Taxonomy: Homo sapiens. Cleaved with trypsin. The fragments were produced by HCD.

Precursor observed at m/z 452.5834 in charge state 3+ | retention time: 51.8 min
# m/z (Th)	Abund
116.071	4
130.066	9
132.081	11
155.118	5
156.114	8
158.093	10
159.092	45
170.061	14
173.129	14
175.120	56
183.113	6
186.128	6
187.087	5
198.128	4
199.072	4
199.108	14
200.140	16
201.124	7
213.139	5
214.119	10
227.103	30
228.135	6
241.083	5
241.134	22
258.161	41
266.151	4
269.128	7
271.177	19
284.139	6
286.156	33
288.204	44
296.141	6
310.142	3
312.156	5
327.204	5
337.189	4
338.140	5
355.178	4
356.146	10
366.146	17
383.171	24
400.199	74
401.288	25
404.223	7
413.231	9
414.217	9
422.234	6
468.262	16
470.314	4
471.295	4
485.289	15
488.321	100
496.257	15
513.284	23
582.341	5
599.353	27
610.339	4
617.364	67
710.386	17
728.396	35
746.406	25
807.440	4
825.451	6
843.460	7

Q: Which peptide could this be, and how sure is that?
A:
* WVNLPEESLLR (very strong)

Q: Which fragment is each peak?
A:
ion	m/z
y1-NH3	158.093
Imm-W	159.092
int SL-CO	173.129
y1	175.120
int SL-H2O	183.113
int PE-CO	199.108
int NL-CO	200.140
int SL	201.124
int VN	214.119
int PE	227.103
int NL	228.135
a2	258.161
y2-NH3	271.177
b2	286.156
y2	288.204
int VNL	327.204
int PEE	356.146
b3-NH3	383.171
b3	400.199
y3	401.288
y7-H2O++	413.231
y7++	422.234
y4-H2O	470.314
y4-NH3	471.295
a4	485.289
y4	488.321
b4-NH3	496.257
b4	513.284
a5	582.341
y5-H2O	599.353
b5	610.339
y5	617.364
y6-H2O	728.396
y6	746.406
y7-H2O	825.451
y7	843.460